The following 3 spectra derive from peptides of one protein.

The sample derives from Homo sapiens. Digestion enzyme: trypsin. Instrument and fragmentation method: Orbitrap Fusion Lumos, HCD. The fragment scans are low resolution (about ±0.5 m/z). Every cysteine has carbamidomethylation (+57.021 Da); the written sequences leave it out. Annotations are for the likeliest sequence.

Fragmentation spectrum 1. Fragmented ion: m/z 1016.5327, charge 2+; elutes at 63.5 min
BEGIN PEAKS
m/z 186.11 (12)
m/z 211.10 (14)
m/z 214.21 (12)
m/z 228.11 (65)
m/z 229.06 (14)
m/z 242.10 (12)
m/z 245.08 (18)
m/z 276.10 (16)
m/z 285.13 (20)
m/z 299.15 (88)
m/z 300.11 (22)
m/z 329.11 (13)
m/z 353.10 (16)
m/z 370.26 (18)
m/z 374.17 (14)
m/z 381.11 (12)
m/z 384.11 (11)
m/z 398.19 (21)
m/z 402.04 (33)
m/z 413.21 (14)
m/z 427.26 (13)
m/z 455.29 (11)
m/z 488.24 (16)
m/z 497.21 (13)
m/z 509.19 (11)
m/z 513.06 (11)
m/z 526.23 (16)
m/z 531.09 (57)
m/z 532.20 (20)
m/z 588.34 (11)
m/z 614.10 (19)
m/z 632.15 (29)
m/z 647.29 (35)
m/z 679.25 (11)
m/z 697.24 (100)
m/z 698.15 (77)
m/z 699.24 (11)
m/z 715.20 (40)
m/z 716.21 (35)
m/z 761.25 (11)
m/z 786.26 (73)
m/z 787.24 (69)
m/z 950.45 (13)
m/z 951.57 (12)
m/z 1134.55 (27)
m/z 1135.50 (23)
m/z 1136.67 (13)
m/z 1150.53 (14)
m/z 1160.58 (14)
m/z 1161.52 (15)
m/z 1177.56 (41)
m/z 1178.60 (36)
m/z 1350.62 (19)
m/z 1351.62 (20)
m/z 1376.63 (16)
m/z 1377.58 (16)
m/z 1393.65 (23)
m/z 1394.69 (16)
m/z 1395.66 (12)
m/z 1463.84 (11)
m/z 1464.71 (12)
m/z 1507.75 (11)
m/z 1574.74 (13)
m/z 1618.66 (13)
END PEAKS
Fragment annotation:
y11++: 697.24
b3: 299.15
b2: 228.11
y9: 1177.56
y9 13C: 1178.60
y11: 1393.65
b4: 398.19
a4: 370.26
y2: 276.10
y11 13C: 1394.69
y11-NH3 13C: 1377.58
b5: 526.23
y11-NH3: 1376.63
y9-NH3: 1160.58
b2-NH3: 211.10
y7-NH3: 950.45
b4-NH3: 381.11
b5-NH3: 509.19
Suggested sequence: INAVQISEPLYRDAWEK
Confidence: firm
Alternative assignments: none found

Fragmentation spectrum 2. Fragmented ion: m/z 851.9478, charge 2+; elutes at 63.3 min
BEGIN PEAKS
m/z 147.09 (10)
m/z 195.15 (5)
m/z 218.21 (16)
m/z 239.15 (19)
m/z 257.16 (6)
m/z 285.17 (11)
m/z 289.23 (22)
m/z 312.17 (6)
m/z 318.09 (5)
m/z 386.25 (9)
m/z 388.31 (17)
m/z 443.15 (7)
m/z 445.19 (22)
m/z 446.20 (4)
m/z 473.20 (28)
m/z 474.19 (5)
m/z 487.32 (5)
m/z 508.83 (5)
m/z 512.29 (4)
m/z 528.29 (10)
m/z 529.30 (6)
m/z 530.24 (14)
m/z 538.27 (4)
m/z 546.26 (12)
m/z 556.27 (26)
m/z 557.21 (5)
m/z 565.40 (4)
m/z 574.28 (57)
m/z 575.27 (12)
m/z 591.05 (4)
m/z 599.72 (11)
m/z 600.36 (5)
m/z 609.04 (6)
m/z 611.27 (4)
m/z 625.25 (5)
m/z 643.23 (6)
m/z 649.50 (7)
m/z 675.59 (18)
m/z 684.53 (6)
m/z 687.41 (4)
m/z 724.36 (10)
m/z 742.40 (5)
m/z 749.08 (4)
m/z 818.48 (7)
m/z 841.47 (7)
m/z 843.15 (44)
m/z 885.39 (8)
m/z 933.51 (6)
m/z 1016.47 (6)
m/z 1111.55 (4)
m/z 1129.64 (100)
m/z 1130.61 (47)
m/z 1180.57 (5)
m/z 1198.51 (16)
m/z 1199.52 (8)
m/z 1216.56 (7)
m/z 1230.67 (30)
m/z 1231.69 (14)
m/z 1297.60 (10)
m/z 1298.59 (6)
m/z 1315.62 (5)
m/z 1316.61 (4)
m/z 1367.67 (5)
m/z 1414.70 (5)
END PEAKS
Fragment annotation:
y11: 1129.64
b5 or y6: 574.28
y11 13C: 1130.61
parent-H2O++: 843.15
y12: 1230.67
b4: 473.20
b5-H2O: 556.27
a4: 445.19
y3: 289.23
y13-H2O++: 675.59
y4: 388.31
b11-H2O: 1198.51
y2: 218.21
y12 13C: 1231.69
a5: 546.26
b12-H2O: 1297.60
y1: 147.09
b11-H2O 13C: 1199.52
b8: 885.39
y8: 818.48
b11: 1216.56
b12-H2O 13C: 1298.59
y13++: 684.53
b9: 1016.47
a6: 643.23
y9: 933.51
b5-H2O 13C: 557.21
b13: 1414.70
a7: 742.40
b12: 1315.62
y13: 1367.67
b4 13C: 474.19
b3-H2O: 318.09
y5: 487.32
b12 13C: 1316.61
y7: 687.41
Suggested sequence: TSFHTPVDMLSVVAAK
Confidence: firm
Alternative assignments: none found

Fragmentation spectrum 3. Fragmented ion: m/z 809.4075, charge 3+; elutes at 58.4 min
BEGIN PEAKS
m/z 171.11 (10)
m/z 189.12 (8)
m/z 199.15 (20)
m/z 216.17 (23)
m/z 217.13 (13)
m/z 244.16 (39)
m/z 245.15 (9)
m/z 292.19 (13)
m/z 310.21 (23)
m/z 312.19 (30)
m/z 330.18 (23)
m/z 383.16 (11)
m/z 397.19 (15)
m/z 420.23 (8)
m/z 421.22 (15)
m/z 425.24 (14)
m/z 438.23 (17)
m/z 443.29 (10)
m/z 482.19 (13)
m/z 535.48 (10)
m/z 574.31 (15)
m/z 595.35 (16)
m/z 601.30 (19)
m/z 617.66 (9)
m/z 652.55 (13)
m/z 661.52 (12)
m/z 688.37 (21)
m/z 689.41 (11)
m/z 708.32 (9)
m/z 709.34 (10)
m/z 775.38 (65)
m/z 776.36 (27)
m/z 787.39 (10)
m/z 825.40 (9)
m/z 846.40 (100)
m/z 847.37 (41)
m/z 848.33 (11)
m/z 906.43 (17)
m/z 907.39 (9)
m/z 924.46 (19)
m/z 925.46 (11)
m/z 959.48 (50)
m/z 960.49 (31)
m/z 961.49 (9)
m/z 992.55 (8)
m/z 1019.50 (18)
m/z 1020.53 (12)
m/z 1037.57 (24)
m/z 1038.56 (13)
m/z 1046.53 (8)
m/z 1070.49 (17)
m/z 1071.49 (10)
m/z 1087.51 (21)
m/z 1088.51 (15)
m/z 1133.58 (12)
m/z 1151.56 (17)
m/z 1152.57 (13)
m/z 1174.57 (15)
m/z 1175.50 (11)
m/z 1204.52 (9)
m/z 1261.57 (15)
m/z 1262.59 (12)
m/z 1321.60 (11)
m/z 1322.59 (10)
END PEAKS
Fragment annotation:
y7: 846.40
y6: 775.38
y8: 959.48
y7 13C: 847.37
y8 13C: 960.49
b3-H2O: 312.19
y6 13C: 776.36
b9: 1037.57
y2: 310.21
b3: 330.18
y5 or b6: 688.37
y9: 1087.51
b2-H2O: 199.15
y4: 601.30
b8: 924.46
b9-H2O: 1019.50
y9-NH3: 1070.49
b8-H2O: 906.43
y3: 438.23
b10: 1151.56
y9 13C: 1088.51
y3-NH3: 421.22
y10: 1174.57
b5: 574.31
b4-H2O: 425.24
b10 13C: 1152.57
b9 13C: 1038.56
y2-H2O: 292.19
b12-H2O++: 661.52
b10-H2O: 1133.58
y10 13C: 1175.50
b8 13C: 925.46
b4: 443.29
y9-NH3 13C: 1071.49
b7: 825.40
y17++: 992.55
y3-H2O: 420.23
a2: 189.12
Suggested sequence: ESLIMNHVLNTSQLASSYQYK
Confidence: firm
Alternative assignments: none found

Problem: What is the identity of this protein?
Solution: Nebulin (NEB, P20929).